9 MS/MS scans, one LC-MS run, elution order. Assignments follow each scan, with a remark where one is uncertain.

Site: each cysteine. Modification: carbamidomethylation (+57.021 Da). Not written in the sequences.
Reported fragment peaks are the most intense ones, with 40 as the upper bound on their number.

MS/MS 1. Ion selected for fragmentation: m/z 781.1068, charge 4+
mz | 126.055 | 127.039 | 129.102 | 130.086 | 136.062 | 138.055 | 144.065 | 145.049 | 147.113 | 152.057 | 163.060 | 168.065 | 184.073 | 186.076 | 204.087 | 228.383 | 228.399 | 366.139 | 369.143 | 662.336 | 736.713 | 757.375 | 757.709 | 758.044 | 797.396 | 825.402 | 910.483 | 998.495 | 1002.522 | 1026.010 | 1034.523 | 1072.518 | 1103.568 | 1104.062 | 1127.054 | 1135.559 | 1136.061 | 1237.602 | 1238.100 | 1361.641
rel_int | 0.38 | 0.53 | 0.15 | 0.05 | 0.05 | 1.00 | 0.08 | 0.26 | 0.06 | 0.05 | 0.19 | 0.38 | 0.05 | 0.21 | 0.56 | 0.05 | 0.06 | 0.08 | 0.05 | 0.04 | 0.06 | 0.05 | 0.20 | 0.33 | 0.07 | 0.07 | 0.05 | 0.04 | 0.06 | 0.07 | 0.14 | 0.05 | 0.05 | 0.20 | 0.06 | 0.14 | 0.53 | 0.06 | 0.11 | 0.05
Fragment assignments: none
Likeliest peptide: no confident match
Precursor neutral mass: 3120.398 Da

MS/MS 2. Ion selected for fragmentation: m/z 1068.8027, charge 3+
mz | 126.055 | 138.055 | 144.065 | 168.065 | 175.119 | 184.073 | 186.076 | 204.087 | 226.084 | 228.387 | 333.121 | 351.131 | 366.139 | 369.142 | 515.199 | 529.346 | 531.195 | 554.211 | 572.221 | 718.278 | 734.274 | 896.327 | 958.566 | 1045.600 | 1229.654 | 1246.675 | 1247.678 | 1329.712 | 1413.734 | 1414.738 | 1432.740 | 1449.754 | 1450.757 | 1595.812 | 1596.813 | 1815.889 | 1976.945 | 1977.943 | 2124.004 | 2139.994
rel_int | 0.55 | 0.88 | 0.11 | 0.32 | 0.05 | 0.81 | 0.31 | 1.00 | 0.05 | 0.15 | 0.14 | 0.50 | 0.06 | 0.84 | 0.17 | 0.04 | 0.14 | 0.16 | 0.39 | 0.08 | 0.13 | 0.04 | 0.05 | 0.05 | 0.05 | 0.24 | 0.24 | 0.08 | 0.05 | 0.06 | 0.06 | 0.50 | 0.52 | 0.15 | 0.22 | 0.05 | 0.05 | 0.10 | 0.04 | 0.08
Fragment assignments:
* 175.119 = y1 +R
* 529.346 = y5
* 958.566 = y9
* 1045.600 = y10 +S
* 184.073 = b2-H2O
* 138.055 = HexNAc fragment
* 144.065 = HexNAc fragment
* 168.065 = HexNAc-2H2O
* 186.076 = HexNAc-H2O
* 204.087 = HexNAc
* 366.139 = HexHexNAc
* 1246.675 = Y0
* 1449.754 = Y1
* 1595.812 = Y1+Fuc
* 1976.945 = Y4
* 1247.678 = Y0 iso1
* 1450.757 = Y1 iso1
* 1596.813 = Y1+Fuc iso1
* 1977.943 = Y4 iso1
Likeliest peptide: NSSTNTLLAVAR plus an N-glycan near 1956 Da; its composition is open, taking the precursor as the M+2 isotope peak
Confidence: good, 90%
Precursor neutral mass: 3203.386 Da

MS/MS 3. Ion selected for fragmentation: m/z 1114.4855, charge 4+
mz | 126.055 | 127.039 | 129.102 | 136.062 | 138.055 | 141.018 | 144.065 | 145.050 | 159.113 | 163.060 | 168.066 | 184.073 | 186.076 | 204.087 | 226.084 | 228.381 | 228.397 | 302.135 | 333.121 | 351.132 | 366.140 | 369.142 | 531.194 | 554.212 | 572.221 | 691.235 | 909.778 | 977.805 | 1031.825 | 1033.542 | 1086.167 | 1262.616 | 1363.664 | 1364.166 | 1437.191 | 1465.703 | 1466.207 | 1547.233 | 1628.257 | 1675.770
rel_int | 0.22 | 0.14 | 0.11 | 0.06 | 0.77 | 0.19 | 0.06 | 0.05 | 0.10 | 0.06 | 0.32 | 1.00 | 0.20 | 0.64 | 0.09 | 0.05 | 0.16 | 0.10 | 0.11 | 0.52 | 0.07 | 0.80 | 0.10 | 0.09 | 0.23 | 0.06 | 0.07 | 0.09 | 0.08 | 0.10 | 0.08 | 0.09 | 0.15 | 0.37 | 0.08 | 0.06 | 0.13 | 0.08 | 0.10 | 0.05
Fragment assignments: none
Likeliest peptide: no reliable match
Precursor neutral mass: 4453.913 Da

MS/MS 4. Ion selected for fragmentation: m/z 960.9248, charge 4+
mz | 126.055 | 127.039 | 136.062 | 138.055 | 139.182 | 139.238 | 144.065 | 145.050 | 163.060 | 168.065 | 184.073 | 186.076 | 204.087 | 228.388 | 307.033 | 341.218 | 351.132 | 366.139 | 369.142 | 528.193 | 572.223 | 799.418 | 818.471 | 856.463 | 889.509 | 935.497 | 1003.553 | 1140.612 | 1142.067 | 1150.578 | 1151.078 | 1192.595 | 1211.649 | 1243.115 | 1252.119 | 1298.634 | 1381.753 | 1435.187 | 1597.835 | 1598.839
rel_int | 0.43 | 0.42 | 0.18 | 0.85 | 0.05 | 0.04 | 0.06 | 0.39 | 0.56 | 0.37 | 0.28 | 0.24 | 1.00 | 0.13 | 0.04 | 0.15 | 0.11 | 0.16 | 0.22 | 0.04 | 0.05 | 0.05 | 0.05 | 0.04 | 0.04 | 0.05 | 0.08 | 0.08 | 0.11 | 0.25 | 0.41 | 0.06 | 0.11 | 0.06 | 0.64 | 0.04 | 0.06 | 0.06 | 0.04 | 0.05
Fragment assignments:
* 818.471 = y8
* 889.509 = y9 +A
* 1003.553 = y10 +N
* 1140.612 = y11 +H
* 1211.649 = y12 +A
* 1381.753 = y14 +AV
* 1597.835 = y16 +TD
* 799.418 = y16++
* 138.055 = HexNAc fragment
* 144.065 = HexNAc fragment
* 168.065 = HexNAc-2H2O
* 186.076 = HexNAc-H2O
* 204.087 = HexNAc
* 366.139 = HexHexNAc
* 528.193 = Hex2HexNAc
* 1150.578 = Y0++
* 1252.119 = Y1++
* 1151.078 = Y0++ iso1
* 1598.839 = y16 iso1
Likeliest peptide: STEN(HexNAc2Hex7)GTLTDAVAHNAGSLTITAR
Confidence: good, 90%
Precursor neutral mass: 3839.670 Da
Residues whose order the peaks leave open: S1-L7, T8-D9, A10-V11, G16-R23

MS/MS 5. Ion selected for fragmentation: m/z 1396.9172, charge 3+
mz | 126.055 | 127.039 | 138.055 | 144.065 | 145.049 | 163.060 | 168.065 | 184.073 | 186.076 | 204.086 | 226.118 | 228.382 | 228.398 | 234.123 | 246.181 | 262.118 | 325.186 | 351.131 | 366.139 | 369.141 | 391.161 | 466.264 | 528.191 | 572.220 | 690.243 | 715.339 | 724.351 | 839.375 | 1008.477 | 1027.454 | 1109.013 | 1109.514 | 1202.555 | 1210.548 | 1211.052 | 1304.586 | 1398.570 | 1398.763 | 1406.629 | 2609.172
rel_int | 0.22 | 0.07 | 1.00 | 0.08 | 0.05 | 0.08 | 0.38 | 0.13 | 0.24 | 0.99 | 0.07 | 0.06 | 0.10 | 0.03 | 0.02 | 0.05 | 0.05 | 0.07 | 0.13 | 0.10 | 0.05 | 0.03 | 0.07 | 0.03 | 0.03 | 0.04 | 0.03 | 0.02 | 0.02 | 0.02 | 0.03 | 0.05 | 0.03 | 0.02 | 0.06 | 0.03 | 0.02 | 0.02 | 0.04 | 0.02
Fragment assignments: none
Likeliest peptide: no peptide assigned
Precursor neutral mass: 4187.730 Da

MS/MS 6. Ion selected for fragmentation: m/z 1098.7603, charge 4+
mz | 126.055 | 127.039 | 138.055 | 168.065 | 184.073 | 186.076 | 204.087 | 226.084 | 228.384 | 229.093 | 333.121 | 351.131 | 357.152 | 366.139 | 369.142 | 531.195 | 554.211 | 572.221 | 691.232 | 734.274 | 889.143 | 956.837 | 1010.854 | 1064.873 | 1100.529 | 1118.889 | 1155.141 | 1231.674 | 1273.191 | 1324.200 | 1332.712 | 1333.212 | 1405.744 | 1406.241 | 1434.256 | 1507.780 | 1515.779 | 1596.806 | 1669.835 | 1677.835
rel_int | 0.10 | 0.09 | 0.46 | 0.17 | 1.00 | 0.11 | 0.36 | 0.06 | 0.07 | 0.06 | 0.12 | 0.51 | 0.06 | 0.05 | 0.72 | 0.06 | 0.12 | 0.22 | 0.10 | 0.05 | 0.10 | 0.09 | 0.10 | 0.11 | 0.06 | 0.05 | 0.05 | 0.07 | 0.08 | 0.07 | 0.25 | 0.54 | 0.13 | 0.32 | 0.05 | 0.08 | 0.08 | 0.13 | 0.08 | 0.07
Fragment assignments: none
Likeliest peptide: no confident match
Precursor neutral mass: 4391.012 Da

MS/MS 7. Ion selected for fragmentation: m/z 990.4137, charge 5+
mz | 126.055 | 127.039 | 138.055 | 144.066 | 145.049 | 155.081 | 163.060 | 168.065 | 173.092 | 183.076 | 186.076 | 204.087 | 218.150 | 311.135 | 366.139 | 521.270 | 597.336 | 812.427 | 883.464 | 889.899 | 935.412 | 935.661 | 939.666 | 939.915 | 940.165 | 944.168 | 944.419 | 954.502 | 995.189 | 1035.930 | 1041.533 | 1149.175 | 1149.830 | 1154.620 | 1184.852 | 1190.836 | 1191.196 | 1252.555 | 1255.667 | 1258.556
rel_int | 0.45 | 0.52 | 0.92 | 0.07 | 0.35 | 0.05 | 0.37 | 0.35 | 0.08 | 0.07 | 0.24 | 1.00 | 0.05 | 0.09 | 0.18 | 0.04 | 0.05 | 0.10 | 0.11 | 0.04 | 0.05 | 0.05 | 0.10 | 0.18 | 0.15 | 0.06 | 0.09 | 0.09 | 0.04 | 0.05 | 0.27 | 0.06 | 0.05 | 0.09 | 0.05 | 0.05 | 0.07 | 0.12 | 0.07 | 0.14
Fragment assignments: none
Likeliest peptide: not identified
Precursor neutral mass: 4947.032 Da

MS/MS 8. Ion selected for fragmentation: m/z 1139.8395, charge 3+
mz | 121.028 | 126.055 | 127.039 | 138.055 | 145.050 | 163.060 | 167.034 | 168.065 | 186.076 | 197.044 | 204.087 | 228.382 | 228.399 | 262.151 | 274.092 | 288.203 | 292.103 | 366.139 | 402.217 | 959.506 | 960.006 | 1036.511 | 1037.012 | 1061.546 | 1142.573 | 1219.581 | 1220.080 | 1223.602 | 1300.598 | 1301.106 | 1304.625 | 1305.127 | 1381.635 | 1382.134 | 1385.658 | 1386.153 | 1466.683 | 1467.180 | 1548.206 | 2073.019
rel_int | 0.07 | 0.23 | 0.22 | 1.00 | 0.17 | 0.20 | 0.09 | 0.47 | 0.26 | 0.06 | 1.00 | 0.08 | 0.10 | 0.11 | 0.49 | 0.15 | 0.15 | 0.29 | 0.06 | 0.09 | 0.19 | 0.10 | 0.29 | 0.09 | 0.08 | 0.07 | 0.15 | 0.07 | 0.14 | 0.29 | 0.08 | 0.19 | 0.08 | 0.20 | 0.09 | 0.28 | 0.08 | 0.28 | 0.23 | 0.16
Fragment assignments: none
Likeliest peptide: unidentified
Precursor neutral mass: 3416.497 Da

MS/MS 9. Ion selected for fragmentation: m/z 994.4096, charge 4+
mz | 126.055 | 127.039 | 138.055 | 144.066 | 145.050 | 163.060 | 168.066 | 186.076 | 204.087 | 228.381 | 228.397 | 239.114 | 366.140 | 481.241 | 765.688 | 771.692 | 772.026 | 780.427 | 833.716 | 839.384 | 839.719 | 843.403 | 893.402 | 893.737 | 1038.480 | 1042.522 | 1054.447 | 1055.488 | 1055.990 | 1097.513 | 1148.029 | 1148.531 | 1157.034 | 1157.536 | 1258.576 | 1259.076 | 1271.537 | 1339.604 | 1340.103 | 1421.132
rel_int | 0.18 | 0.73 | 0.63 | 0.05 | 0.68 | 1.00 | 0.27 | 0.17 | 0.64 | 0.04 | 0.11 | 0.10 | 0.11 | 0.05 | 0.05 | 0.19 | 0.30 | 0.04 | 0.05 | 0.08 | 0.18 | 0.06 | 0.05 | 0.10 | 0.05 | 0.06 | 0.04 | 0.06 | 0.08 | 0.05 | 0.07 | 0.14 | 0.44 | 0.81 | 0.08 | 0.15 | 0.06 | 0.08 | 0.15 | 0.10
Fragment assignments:
* 239.114 = b2 +HT
* 481.241 = b4 +EI
* 780.427 = b7 +SIV
* 1042.522 = b9 +FD
* 1339.604 = b11 +HC
* 138.055 = HexNAc fragment
* 144.066 = HexNAc fragment
* 168.066 = HexNAc-2H2O
* 186.076 = HexNAc-H2O
* 204.087 = HexNAc
* 366.140 = HexHexNAc
* 771.692 = Y1+++
* 839.384 = Y2+++
* 893.402 = Y3+++
* 1055.488 = Y0++
* 1157.034 = Y1++
* 1258.576 = Y2++
* 772.026 = Y1+++ iso1
* 839.719 = Y2+++ iso1
* 893.737 = Y3+++ iso1
* 1055.990 = Y0++ iso1
* 1157.536 = Y1++ iso1
* 1259.076 = Y2++ iso1
Likeliest peptide: HTEISIVFDHCFSN(HexNAc2Hex9)FTR
Confidence: good, 90%
Precursor neutral mass: 3973.609 Da
Residues whose order the peaks leave open: H1-T2, E3-I4, S5-V7, F8-D9, H10-C11, F12-R17

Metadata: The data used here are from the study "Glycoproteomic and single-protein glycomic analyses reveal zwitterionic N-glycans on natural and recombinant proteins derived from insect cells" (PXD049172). Species listed for the study: Spodoptera frugiperda and Trichoplusia ni. Experimental condition: strain: Sf9; material: whole cell lysate; medium: IPL-41 medium without additives; time: 4 days; extract: tryptic glycopeptides, IP-HILIC enriched; fraction: IP-HILIC fraction 35. The proteins underwent trypsin digestion. MS instrument: Orbitrap Exploris 480.